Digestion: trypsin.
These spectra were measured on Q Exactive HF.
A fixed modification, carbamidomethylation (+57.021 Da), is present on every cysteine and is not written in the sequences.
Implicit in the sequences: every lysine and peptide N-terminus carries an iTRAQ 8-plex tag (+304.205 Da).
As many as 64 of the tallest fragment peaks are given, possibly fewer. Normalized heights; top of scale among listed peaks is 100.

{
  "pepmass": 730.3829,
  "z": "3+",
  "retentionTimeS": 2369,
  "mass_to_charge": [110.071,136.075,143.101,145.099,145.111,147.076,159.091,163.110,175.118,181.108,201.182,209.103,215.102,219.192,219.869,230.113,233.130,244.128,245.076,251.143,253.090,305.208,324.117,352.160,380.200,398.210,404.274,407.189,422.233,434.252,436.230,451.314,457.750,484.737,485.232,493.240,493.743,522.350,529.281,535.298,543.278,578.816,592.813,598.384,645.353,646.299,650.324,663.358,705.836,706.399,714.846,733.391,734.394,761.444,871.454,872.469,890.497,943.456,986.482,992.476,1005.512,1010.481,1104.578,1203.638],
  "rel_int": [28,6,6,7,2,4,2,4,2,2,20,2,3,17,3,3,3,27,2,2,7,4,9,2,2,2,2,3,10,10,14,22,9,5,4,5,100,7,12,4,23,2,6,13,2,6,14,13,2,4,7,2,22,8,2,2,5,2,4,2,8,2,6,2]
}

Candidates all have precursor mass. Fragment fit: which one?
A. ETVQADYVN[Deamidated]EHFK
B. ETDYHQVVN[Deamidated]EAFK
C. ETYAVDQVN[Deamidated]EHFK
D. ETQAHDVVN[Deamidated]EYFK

D
The b and y ion matches total 4 for A, 5 for B, 4 for C and 19 for D.

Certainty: near certain, 99%
Peak labels: {"immonium H": 110.071, "immonium Y": 136.075, "int. AH-CO": 181.108, "int. AH": 209.103, "int. DV": 215.102, "int. TQ": 230.113, "int. N[Deamidated]E": 245.076, "int. HD": 253.090, "int. HDV": 352.160, "b1": 434.252, "b5^2": 436.230, "y1": 451.314, "b6-H2O^2": 484.737, "b6-NH3^2": 485.232, "b6^2": 493.743, "b2": 535.298, "b7^2": 543.278, "b8^2": 592.813, "y2": 598.384, "b3-H2O": 645.353, "b9^2": 650.324, "b3": 663.358, "b10-H2O^2": 705.836, "a4": 706.399, "b10^2": 714.846, "b4": 734.394, "y3": 761.444, "b5": 871.454, "y4-H2O": 872.469, "y4": 890.497, "b6": 986.482, "y5": 1005.512, "y6": 1104.578, "y7": 1203.638}